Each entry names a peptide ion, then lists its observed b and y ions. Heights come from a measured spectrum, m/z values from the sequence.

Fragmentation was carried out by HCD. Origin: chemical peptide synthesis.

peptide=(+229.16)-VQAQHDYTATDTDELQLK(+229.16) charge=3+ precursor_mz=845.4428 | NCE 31
376.28 667 (y1)
454.74 1000 (b6^2)
489.36 500 (y2)
536.27 667 (b7^2)
586.80 333 (b8^2)
617.42 500 (y3)
622.32 500 (b9^2)
656.39 333 (b4)
730.35 333 (b11^2)
730.50 167 (y4)
813.92 1000 (y12^2)
838.39 500 (b13^2)
902.91 667 (b14^2)
1190.65 333 (y8)

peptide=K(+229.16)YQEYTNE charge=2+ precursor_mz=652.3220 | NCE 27
262.10 910 (y2)
363.15 520 (y3)
389.72 410 (b4^2)
471.25 270 (b5^2)
521.33 420 (b2)
521.77 570 (b6^2)
526.21 230 (y4)
578.80 140 (b7^2)
649.39 460 (b3)
778.43 1000 (b4)
941.49 920 (b5)
1042.54 620 (b6)

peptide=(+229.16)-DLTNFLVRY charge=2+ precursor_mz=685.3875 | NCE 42
182.08 20 (y1)
338.18 70 (y2)
345.20 370 (b1)
437.25 50 (y3)
458.28 160 (b2)
550.33 40 (y4)
559.33 170 (b3)
594.85 50 (b8^2)
673.37 1000 (b4)
697.40 50 (y5)
811.45 50 (y6)
820.44 680 (b5)
912.49 80 (y7)
933.52 230 (b6)
1025.58 320 (y8)
1032.59 60 (b7)

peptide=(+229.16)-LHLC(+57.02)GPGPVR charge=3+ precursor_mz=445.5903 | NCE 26
175.12 120 (y1)
240.66 270 (b2^2)
263.16 230 (y5^2)
291.67 40 (y6^2)
297.20 180 (b3^2)
343.25 130 (b1)
371.24 70 (y3)
371.69 140 (y7^2)
377.22 320 (b4^2)
405.73 200 (b5^2)
428.26 110 (y4)
454.25 10 (b6^2)
480.31 1000 (b2)
482.77 140 (b7^2)
496.76 30 (y9^2)
525.31 440 (y5)
580.83 30 (b9^2)
582.34 860 (y6)
593.40 260 (b3)
742.37 560 (y7)
753.43 30 (b4)
810.45 70 (b5)
855.45 60 (y8)
964.52 20 (b7)

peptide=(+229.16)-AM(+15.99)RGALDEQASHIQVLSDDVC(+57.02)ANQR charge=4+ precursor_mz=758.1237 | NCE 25
504.92 286 (b12^3)
542.61 143 (b13^3)
585.30 714 (b14^3)
618.32 1000 (b15^3)
648.29 143 (y5)
656.02 571 (b16^3)
685.03 143 (b17^3)
723.37 143 (b18^3)
747.36 143 (y6)
756.87 286 (b12^2)
761.71 286 (b19^3)
794.74 143 (b20^3)
813.42 143 (b13^2)
977.41 143 (y8)
1064.44 571 (y9)
1177.53 286 (y10)
1276.59 143 (y11)

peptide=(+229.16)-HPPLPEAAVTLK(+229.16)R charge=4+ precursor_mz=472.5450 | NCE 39
175.12 120 (y1)
184.12 40 (b1^2)
232.64 130 (b2^2)
281.17 20 (b3^2)
323.23 10 (y3^2)
337.71 30 (b4^2)
367.23 1000 (b1)
373.76 20 (y4^2)
405.25 20 (y9^3)
423.29 20 (y5^2)
458.81 50 (y6^2)
464.28 130 (b2)
494.33 210 (y7^2)
558.85 180 (y8^2)
607.38 470 (y9^2)
645.46 10 (y3)
663.92 30 (y10^2)
674.42 30 (b4)
712.45 10 (y11^2)
746.51 40 (y4)
845.58 30 (y5)
916.61 40 (y6)
987.65 50 (y7)
1116.69 40 (y8)
1213.75 20 (y9)

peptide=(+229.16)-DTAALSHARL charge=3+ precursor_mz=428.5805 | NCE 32
248.65 220 (y4^2)
288.20 30 (y2)
292.17 190 (y5^2)
345.20 80 (b1)
348.71 40 (y6^2)
359.24 280 (y3)
446.24 260 (b2)
496.30 310 (y4)
517.28 670 (b3)
583.33 630 (y5)
588.32 1000 (b4)
696.42 130 (y6)
701.40 130 (b5)
767.45 40 (y7)
788.44 50 (b6)

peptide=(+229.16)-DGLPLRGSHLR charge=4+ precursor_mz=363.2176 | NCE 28
175.12 70 (y1)
213.13 20 (y3^2)
288.20 70 (y2)
312.52 290 (y8^3)
345.20 80 (b1)
363.21 200 (y6^2)
402.22 740 (b2)
419.75 150 (y7^2)
425.26 10 (y3)
468.28 1000 (y8^2)
469.78 40 (b7^2)
513.30 30 (b8^2)
515.30 90 (b3)
569.32 20 (y5)

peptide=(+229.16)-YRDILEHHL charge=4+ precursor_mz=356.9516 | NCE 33
132.10 60 (y1)
269.16 190 (y2)
275.17 50 (b2^2)
332.68 1000 (b3^2)
389.23 150 (b4^2)
393.23 10 (b1)
406.22 40 (y3)
445.77 60 (b5^2)
510.29 130 (b6^2)
535.26 20 (y4)
578.82 50 (b7^2)
648.35 20 (y5)
664.36 20 (b3)
777.45 10 (b4)
1019.57 60 (b6)